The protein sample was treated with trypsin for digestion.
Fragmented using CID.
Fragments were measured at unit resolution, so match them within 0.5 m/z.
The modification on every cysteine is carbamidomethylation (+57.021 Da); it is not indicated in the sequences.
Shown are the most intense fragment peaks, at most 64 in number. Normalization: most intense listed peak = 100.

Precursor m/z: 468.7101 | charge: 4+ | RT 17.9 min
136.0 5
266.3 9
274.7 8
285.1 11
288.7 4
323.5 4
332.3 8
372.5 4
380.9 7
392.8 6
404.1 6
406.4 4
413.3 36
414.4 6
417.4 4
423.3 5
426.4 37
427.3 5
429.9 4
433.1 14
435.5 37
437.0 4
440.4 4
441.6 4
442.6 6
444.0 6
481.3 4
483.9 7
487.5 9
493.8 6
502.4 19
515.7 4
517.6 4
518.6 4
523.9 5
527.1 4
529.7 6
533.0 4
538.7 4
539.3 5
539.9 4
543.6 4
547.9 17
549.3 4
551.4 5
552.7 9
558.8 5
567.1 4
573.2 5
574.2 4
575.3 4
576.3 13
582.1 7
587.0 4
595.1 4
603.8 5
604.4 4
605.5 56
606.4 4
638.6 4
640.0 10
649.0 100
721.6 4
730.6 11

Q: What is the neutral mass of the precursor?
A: Evaluating 4 × (m/z − 1.00728) gives 1870.811 Da.

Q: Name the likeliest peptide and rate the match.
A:
1. RQQYSDQDYHSSTEK [very strong]

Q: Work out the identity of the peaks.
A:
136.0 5 unknown
266.3 9 unknown
274.7 8 unknown
285.1 11 b2
288.7 4 unknown
323.5 4 unknown
332.3 8 unknown
372.5 4 unknown
380.9 7 unknown
392.8 6 unknown
404.1 6 unknown
406.4 4 unknown
413.3 36 b3
414.4 6 b3 13C
417.4 4 unknown
423.3 5 unknown
426.4 37 y7²⁺
427.3 5 unknown
429.9 4 unknown
433.1 14 y11³⁺
435.5 37 unknown
437.0 4 unknown
440.4 4 unknown
441.6 4 unknown
442.6 6 unknown
444.0 6 unknown
481.3 4 unknown
483.9 7 unknown
487.5 9 y12³⁺
493.8 6 unknown
502.4 19 b8-H2O²⁺
515.7 4 unknown
517.6 4 unknown
518.6 4 unknown
523.9 5 unknown
527.1 4 unknown
529.7 6 unknown
533.0 4 unknown
538.7 4 unknown
539.3 5 unknown
539.9 4 unknown
543.6 4 unknown
547.9 17 y9²⁺
549.3 4 unknown
551.4 5 y5
552.7 9 unknown
558.8 5 unknown
567.1 4 unknown
573.2 5 unknown
574.2 4 unknown
575.3 4 unknown
576.3 13 b4
582.1 7 unknown
587.0 4 unknown
595.1 4 unknown
603.8 5 unknown
604.4 4 unknown
605.5 56 y10²⁺
606.4 4 unknown
638.6 4 unknown
640.0 10 y11-H2O²⁺
649.0 100 y11²⁺
721.6 4 unknown
730.6 11 y12²⁺

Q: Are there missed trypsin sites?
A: Count: 1. Location: after R1.

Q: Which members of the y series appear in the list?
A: y5, y7, y9, y10, y11 and y12.

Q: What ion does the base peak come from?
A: The peak at m/z 649.0 is the ion y11²⁺, which here means the last 11 residues (SDQDYHSSTEK), charge 2+.